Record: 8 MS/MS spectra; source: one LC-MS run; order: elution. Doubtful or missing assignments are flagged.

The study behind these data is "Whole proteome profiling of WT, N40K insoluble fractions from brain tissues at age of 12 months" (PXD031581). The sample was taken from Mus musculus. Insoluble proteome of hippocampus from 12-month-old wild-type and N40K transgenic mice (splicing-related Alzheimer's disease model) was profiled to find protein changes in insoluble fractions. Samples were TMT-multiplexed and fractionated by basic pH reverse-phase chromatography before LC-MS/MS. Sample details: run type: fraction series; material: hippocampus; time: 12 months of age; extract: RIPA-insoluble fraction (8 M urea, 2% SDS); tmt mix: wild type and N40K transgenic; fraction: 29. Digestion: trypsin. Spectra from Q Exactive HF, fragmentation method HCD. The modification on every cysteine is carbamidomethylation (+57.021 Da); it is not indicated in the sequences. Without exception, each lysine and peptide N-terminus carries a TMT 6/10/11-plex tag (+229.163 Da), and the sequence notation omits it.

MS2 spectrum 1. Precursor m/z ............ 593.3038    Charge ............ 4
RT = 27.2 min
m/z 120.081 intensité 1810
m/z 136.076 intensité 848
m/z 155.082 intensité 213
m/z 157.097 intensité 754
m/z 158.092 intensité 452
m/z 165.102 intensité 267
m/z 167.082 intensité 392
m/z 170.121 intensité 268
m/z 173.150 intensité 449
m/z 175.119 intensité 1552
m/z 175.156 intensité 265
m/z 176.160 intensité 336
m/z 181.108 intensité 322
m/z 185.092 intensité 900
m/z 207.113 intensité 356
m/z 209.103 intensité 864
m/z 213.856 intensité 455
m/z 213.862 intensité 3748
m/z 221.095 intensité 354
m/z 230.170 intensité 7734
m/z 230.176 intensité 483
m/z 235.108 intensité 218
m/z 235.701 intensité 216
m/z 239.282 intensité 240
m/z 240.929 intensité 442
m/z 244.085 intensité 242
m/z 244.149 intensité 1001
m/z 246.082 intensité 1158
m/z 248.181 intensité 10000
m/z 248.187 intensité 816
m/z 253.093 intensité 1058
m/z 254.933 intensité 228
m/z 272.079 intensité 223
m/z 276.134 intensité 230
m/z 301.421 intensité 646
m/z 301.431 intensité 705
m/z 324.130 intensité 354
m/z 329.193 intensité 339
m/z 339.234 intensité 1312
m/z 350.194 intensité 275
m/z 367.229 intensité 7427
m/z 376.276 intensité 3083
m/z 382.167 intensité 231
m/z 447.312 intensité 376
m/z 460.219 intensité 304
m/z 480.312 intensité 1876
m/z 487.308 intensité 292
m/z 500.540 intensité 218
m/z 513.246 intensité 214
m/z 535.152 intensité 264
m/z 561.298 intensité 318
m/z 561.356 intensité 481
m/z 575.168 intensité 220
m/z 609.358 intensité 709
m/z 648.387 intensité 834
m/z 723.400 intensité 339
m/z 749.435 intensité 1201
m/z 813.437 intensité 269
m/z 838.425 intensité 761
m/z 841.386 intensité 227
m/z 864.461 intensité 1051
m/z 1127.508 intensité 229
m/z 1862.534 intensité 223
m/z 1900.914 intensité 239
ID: HLENDPSFQAHDTSGQK isolated at M+1 - confident, 98%
Theoretical neutral mass: 2368.1813 Da
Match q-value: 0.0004
Observed mass: 2369.186 Da (M+1 peak)
Residues the ladder does not order: P6-H11, G15-Q16
Ions assigned: 376.276 y1; 561.356 y3; 648.387 y4; 749.435 y5; 864.461 y6; 367.229 b1; 480.312 b2; 609.358 b3; 723.400 b4; 838.425 b5; 487.308 y2-NH3; 339.234 a1; 324.130 int(AHD); 460.219 int(PSFQ); 120.081 F immonium; 230.170 intact tag

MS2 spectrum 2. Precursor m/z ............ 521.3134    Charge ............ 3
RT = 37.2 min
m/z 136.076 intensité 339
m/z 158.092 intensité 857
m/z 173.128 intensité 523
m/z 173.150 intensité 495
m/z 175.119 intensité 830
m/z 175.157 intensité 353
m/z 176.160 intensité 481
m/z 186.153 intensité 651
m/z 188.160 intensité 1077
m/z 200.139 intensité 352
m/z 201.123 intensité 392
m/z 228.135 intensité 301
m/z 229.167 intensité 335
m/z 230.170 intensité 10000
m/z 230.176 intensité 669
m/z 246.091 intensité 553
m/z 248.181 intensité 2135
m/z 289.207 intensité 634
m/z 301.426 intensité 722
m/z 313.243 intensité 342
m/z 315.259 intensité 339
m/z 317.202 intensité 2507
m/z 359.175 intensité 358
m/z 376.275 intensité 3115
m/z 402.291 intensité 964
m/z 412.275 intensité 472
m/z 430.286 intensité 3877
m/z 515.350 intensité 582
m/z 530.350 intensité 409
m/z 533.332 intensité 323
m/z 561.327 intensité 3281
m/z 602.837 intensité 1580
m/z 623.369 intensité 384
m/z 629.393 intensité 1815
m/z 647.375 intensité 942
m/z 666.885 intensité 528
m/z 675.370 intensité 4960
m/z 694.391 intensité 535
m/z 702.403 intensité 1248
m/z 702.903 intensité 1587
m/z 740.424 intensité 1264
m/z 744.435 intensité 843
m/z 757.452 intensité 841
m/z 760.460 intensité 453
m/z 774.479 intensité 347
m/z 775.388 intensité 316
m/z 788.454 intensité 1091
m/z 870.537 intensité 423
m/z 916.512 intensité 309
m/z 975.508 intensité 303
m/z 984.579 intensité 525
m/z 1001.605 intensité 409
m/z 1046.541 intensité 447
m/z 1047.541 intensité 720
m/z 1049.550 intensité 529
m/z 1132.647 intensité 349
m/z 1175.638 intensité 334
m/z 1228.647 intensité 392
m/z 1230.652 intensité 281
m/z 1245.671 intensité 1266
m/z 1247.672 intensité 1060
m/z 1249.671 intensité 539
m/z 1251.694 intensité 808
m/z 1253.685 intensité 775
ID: SIMNLQNRK - confident, 99%
Theoretical neutral mass: 1560.9176 Da
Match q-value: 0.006
Observed mass: 1560.918 Da
Residues the ladder does not order: N7-R8
Ions assigned: 376.275 y1; 774.479 y4; 1001.605 y6; 1132.647 y7; 623.369 y8^2; 317.202 b1; 430.286 b2; 561.327 b3; 675.370 b4; 788.454 b5; 916.512 b6; 515.350 y2-NH3; 629.393 y3-NH3; 757.452 y4-NH3; 870.537 y5-NH3; 984.579 y6-NH3; 412.275 b2-H2O; 289.207 a1; 402.291 a2; 533.332 a3; 647.375 a4; 760.460 a5; 200.139 int(NL-CO); 228.135 int(NL); 246.091 int(MN); 359.175 int(IMN); 230.170 intact tag

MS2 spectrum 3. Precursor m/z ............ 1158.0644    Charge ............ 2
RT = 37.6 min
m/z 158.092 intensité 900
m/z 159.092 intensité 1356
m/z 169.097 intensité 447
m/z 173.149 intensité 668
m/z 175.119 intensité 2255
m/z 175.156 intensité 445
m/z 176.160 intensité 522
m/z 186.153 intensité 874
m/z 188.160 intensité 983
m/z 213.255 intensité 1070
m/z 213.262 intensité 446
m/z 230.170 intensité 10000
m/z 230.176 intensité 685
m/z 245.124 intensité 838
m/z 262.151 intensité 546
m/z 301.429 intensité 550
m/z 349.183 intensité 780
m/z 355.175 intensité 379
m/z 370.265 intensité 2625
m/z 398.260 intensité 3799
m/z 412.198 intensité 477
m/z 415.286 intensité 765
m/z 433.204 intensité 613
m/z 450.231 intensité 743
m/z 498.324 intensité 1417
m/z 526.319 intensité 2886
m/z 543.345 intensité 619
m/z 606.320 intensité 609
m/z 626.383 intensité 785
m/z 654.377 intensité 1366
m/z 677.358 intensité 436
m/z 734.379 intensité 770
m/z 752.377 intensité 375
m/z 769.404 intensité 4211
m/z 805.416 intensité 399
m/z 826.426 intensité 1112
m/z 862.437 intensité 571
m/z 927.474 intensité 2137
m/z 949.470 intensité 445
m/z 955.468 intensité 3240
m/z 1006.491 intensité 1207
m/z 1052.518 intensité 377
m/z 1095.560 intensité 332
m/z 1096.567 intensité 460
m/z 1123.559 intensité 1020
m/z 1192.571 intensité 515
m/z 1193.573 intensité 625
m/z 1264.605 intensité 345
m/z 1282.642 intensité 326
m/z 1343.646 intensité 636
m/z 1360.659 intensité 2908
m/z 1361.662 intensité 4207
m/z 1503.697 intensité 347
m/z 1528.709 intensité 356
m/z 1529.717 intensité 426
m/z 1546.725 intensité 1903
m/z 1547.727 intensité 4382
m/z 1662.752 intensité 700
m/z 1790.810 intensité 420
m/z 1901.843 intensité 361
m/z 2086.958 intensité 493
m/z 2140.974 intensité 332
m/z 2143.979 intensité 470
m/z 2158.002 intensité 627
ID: PAQQDGEPAWGSGAGAGVTSSR - confident, 99%
Theoretical neutral mass: 2314.1141 Da
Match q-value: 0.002
Observed mass: 2314.114 Da
Residues the ladder does not order: P1-A2, G17-V18
Ions assigned: 175.119 y1; 262.151 y2; 349.183 y3; 450.231 y4; 606.320 y6; 677.358 y7; 734.379 y8; 805.416 y9; 862.437 y10; 949.470 y11; 1006.491 y12; 1192.571 y13; 1360.659 y15; 1546.725 y17; 398.260 b2; 526.319 b3; 654.377 b4; 769.404 b5; 826.426 b6; 955.468 b7; 1052.518 b8; 1123.559 b9; 158.092 y1-NH3; 245.124 y2-NH3; 433.204 y4-NH3; 1343.646 y15-NH3; 1528.709 y17-H2O; 752.377 b5-NH3; 370.265 a2; 498.324 a3; 626.383 a4; 927.474 a7; 1095.560 a9; 169.097 int(PA); 355.175 int(PAW); 412.198 int(PAWG); 159.092 W immonium; 230.170 intact tag; 1193.573 y13 13C; 1361.662 y15 13C; 1529.717 y17-H2O 13C

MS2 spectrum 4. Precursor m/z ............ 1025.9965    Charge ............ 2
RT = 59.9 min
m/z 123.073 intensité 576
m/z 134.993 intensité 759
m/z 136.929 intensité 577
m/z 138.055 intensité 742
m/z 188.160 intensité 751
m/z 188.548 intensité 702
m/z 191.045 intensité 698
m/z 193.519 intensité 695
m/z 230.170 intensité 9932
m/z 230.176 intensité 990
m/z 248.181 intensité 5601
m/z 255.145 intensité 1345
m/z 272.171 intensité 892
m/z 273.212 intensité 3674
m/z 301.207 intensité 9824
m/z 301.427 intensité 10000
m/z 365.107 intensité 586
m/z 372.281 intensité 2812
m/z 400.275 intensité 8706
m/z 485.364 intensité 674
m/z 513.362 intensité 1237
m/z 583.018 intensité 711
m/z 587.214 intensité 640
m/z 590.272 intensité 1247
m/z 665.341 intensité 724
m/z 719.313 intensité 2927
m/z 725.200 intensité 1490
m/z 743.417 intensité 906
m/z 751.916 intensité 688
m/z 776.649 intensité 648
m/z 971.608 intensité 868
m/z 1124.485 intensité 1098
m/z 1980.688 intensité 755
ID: AVLPSDDFAADESCAPR isolated at M+1 - probable, 90%
Theoretical neutral mass: 2048.9676 Da
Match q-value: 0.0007
Observed mass: 2049.978 Da (M+1 peak)
Residues the ladder does not order: P4-D11, S13-A15, P16-R17
Ions assigned: 272.171 y2; 590.272 y5; 719.313 y6; 301.207 b1; 400.275 b2; 513.362 b3; 255.145 y2-NH3; 273.212 a1; 372.281 a2; 485.364 a3; 230.170 intact tag

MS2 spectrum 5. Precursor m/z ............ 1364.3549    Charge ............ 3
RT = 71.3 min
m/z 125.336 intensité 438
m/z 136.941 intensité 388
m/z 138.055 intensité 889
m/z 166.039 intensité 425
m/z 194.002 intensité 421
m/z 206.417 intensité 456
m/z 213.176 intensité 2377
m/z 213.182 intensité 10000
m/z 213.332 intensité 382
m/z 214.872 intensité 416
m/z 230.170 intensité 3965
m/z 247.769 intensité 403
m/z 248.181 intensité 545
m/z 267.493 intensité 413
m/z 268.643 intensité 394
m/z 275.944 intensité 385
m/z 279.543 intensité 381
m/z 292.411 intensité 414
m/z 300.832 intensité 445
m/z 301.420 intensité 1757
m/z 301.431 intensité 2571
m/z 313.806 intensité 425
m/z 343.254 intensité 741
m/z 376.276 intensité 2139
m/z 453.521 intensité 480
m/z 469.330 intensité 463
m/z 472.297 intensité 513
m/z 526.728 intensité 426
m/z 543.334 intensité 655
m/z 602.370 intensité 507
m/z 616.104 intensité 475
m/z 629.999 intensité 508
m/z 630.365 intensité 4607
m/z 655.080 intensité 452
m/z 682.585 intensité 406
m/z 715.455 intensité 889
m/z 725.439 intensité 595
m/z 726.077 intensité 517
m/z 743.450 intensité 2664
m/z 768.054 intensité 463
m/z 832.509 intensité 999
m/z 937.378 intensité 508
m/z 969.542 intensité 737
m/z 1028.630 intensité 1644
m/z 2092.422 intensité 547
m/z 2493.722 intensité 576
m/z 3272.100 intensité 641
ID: LEASIPEEGSQEPAHPALCSQAGSEEQPVGGTLQK isolated at M+1 - probable, 85%
Theoretical neutral mass: 4089.0366 Da
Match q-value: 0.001
Observed mass: 4090.043 Da (M+1 peak)
Residues the ladder does not order: P6-E7, E8-Q27, P28-V29, G30-Q34
Ions assigned: 376.276 y1; 832.509 y6; 1028.630 y8; 343.254 b1; 472.297 b2; 543.334 b3; 630.365 b4; 743.450 b5; 969.542 b7; 725.439 b5-H2O; 602.370 a4; 715.455 a5; 230.170 intact tag

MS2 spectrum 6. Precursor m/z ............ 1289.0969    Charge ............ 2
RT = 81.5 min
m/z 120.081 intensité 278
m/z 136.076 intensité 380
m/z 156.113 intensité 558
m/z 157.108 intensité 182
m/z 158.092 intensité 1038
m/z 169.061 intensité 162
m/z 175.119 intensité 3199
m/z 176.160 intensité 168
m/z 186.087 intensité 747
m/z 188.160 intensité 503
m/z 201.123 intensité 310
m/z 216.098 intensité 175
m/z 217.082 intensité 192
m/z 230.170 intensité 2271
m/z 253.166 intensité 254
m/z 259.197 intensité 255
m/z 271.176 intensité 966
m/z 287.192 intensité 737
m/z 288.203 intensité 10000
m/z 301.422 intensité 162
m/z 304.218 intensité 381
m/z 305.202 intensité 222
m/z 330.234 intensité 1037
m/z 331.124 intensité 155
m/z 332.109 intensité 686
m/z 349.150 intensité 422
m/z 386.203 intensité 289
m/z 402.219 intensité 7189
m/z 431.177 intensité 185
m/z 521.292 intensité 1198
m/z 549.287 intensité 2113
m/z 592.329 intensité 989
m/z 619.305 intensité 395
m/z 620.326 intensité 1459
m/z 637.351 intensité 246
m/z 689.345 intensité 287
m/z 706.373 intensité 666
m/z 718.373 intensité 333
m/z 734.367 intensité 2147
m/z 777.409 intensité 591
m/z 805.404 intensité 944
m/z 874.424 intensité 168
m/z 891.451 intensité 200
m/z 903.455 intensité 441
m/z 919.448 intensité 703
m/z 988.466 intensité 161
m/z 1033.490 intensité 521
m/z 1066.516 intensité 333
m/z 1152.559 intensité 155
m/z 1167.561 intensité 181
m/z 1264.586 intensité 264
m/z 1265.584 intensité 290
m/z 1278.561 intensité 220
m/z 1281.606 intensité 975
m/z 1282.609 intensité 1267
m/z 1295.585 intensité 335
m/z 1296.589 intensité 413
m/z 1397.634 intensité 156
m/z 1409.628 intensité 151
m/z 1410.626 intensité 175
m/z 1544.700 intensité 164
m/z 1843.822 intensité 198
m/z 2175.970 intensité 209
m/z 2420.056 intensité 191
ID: GDFANANNFDN(+0.98)TYGQVSEDLR - likely, 80%; alternatively GDFANANNFDNTYGQVSEDLR isolated at M+1 - unlikely, 15%
Either deamidation, or the instrument picked a heavier isotope.
Observed mass: 2576.179 Da
Ions assigned for the first candidate: 175.119 y1; 288.203 y2; 619.305 y5; 718.373 y6; 903.455 y8; 1066.516 y9; 1167.561 y10; 1544.700 y13; 1843.822 y16; 2175.970 y19; 287.192 b1; 402.219 b2; 549.287 b3; 620.326 b4; 734.367 b5; 805.404 b6; 919.448 b7; 1033.490 b8; 1295.585 b10; 157.108 y1-H2O; 158.092 y1-NH3; 271.176 y2-NH3; 386.203 y3-NH3; 1264.586 y11-H2O; 1278.561 b10-NH3; 259.197 a1; 521.292 a3; 592.329 a4; 706.373 a5; 777.409 a6; 891.451 a7; 186.087 int(AN); 217.082 int(N(+0.98)T); 332.109 int(DN(+0.98)T); 349.150 int(YGQ); 431.177 int(VSED); 120.081 F immonium; 136.076 Y immonium; 230.170 intact tag; 1265.584 y11-H2O 13C; 1296.589 b10 13C

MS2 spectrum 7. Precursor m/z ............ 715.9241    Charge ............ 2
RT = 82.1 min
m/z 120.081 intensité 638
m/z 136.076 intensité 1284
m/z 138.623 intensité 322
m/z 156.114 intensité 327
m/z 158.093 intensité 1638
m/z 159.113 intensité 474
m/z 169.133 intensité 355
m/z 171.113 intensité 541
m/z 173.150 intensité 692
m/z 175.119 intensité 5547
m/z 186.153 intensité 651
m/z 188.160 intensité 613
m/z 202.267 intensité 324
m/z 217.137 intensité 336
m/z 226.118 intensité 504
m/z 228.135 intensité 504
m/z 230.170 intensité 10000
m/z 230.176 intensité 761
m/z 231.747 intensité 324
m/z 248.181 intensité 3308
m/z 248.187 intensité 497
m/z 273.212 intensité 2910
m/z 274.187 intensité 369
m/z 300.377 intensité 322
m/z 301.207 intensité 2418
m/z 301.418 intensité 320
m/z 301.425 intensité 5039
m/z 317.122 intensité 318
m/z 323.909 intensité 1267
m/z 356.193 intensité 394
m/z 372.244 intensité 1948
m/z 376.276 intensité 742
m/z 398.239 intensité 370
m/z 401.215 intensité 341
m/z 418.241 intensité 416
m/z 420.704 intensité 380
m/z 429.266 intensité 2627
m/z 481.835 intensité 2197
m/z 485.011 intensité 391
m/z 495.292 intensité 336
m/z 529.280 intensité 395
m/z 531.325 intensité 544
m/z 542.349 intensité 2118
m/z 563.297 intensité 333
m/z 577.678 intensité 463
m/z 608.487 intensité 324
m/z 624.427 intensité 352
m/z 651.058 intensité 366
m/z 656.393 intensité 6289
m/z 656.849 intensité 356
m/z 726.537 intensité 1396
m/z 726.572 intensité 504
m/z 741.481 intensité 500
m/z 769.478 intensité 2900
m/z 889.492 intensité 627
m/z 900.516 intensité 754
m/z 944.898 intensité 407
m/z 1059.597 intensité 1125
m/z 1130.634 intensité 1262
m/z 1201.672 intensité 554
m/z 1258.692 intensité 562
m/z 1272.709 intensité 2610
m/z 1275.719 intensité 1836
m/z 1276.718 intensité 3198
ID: AAGINLMIGSVR - confident, 99%
Theoretical neutral mass: 1429.8278 Da
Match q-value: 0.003
Observed mass: 1429.834 Da
Residues the ladder does not order: G9-S10
Ions assigned: 175.119 y1; 274.187 y2; 418.241 y4; 531.325 y5; 889.492 y8; 1059.597 y10; 1130.634 y11; 301.207 b1; 372.244 b2; 429.266 b3; 542.349 b4; 656.393 b5; 769.478 b6; 900.516 b7; 158.093 y1-NH3; 401.215 y4-NH3; 273.212 a1; 741.481 a6; 171.113 int(GI); 228.135 int(IN); 356.193 int(AGIN); 398.239 int(GINL); 230.170 intact tag

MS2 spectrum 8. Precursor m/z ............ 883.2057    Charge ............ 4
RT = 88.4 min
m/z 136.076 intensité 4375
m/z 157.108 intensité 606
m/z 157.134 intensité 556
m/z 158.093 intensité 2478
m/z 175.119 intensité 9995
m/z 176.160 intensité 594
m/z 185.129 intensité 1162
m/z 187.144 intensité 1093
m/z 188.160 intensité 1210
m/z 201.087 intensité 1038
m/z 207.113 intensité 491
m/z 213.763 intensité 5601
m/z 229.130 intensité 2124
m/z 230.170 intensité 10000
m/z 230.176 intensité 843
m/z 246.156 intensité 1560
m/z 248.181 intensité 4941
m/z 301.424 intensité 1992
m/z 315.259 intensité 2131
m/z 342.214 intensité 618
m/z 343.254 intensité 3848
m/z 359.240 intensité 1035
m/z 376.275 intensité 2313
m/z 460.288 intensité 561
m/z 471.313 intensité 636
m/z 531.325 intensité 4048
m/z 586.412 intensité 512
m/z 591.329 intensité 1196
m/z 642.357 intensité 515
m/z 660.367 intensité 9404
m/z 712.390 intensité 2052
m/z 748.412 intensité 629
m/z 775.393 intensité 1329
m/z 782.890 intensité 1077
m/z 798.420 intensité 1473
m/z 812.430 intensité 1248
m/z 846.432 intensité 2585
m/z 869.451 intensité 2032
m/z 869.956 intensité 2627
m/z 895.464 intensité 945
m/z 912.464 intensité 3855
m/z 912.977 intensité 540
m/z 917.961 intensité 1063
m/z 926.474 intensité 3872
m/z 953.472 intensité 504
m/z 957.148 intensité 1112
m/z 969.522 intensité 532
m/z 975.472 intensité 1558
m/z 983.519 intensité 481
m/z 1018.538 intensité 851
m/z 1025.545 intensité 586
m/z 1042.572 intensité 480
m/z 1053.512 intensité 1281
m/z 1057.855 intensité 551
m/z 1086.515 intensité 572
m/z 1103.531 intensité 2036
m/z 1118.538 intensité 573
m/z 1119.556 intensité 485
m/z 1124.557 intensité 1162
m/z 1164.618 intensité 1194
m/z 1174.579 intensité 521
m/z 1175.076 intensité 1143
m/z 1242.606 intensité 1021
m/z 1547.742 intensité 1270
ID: LQDETN(-17.03)LRLEAENNLAAYRQEADEATLAR - possible, 50%
Observed mass: 3528.794 Da
Ions assigned: 175.119 y1; 246.156 y2; 359.240 y3; 460.288 y4; 531.325 y5; 660.367 y6; 775.393 y7; 846.432 y8; 975.472 y9; 1103.531 y10; 782.890 y14^2; 953.472 y17^2; 1053.512 y19^2; 1174.579 y21^2; 343.254 b1; 471.313 b2; 1057.855 b26^3; 157.108 y1-H2O; 158.093 y1-NH3; 229.130 y2-NH3; 342.214 y3-NH3; 642.357 y6-H2O; 1086.515 y10-NH3; 1242.606 y11-NH3; 1547.742 y14-NH3; 798.420 b5-H2O; 1164.618 b8-H2O; 917.961 b14-H2O^2; 315.259 a1; 157.134 int(LA-CO); 185.129 int(LA); 201.087 int(EA); 136.076 Y immonium; 230.170 intact tag; 1175.076 y21^2 13C